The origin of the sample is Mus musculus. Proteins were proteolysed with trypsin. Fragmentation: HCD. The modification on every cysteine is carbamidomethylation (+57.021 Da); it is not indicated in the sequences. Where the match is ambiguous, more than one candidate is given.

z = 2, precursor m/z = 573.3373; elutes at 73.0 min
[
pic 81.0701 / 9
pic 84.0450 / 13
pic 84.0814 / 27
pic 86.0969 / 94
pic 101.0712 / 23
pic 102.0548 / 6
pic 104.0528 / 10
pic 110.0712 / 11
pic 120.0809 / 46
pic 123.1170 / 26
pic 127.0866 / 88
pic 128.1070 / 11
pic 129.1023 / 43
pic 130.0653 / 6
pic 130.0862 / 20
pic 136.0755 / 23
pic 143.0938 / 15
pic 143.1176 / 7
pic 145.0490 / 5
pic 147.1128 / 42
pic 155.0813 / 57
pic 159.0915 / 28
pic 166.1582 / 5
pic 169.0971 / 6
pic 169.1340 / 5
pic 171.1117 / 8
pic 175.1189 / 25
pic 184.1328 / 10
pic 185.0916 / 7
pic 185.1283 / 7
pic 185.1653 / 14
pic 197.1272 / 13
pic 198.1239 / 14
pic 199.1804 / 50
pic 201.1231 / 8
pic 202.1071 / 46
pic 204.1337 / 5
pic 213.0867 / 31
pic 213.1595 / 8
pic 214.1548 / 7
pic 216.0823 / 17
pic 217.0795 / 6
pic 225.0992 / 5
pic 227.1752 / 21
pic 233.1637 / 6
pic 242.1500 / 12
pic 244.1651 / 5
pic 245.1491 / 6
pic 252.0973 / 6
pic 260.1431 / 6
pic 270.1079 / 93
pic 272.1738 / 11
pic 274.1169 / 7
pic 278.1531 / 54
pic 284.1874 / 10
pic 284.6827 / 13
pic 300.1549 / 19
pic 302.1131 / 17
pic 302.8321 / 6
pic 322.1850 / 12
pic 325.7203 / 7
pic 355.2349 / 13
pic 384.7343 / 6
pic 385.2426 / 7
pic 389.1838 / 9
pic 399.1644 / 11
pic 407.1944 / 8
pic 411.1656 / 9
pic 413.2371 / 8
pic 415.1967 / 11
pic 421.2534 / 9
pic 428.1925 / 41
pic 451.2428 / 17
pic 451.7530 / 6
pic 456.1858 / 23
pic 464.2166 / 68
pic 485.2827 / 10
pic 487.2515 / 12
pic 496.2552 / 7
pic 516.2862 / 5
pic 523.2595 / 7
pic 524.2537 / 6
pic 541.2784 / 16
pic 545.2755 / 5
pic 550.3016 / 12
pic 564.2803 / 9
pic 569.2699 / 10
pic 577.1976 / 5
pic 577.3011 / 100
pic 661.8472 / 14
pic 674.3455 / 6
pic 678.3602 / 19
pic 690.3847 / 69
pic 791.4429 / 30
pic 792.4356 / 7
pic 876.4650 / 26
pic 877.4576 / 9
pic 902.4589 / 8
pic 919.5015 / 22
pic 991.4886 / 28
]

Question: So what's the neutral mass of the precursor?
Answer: (m/z − 1.00728) × 2 = 1144.660 Da.

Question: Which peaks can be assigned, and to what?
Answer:
84.0450  imm E-18
86.0969  imm L/I
101.0712  imm Q
102.0548  imm E
120.0809  imm F
175.1189  y1
199.1804  a2
227.1752  b2
322.1850  y2
355.2349  b3
421.2534  y3
451.2428  y7-18^2+
550.3016  y4
678.3602  y5
791.4429  y6
902.4589  y7-17
919.5015  y7

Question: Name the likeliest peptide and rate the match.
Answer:
* LLQLQEVFR	secure, 99%
Likely interfering peptide: GPDWILGEMK [z=2] - y1 147.1128, b2 155.0813, b3 270.1079, y2 278.1531, y3 407.1944, b4 456.1858, y4 464.2166, b5 569.2699, y5 577.3011, y6 690.3847, y7 876.4650, y8 991.4886